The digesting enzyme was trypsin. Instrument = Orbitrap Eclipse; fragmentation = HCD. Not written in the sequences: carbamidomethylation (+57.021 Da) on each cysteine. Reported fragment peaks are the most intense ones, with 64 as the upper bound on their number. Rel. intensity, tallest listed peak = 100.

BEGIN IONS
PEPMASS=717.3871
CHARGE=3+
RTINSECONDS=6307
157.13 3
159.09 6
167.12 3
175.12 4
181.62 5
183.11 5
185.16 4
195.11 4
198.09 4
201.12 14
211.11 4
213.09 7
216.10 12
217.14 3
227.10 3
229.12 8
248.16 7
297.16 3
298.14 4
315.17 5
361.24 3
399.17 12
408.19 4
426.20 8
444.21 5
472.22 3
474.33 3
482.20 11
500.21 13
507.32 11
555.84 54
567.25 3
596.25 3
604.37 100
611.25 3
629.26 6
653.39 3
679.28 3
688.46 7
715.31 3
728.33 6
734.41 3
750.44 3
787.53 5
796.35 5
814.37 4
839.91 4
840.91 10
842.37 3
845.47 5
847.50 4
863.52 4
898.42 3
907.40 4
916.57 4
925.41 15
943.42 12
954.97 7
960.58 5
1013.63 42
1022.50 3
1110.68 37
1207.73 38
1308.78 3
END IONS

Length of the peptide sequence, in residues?
Residue count: 19.

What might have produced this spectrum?
EVSQPDWTPPPEVTLLLTK (high, 99%)

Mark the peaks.
y2 +TK at 248.16 | y3 +L at 361.24 | y4 +L at 474.33 | y6 +TL at 688.46 | y7 +V at 787.53 | y8 +E at 916.57 | y9 +P at 1013.63 | y9^2 at 507.32 | y10 +P at 1110.68 | y10^2 at 555.84 | y11 +P at 1207.73 | y11^2 at 604.37 | y12 +T at 1308.78 | b2 +EV at 229.12 | b4 +SQ at 444.21 | b7 +PDW at 842.37 | b8 +T at 943.42 | b2-18 at 211.11 | b3-18 at 298.14 | b4-18 at 426.20 | b8-18 at 925.41 | a2 at 201.12 | PP-28 internal at 167.12 | PP internal at 195.11 | SQ-18 internal at 198.09 | PD internal at 213.09 | SQ internal at 216.10 | PE internal at 227.10 | VSQ-18 internal at 297.16 | VSQ internal at 315.17 | PDW internal at 399.17 | PDWT internal at 500.21 | PEVTLL internal at 653.39 | imm W at 159.09

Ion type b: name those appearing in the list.
b2, b4, b7 and b8.

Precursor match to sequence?
The expected m/z is 717.3842, making the error +4.1 ppm.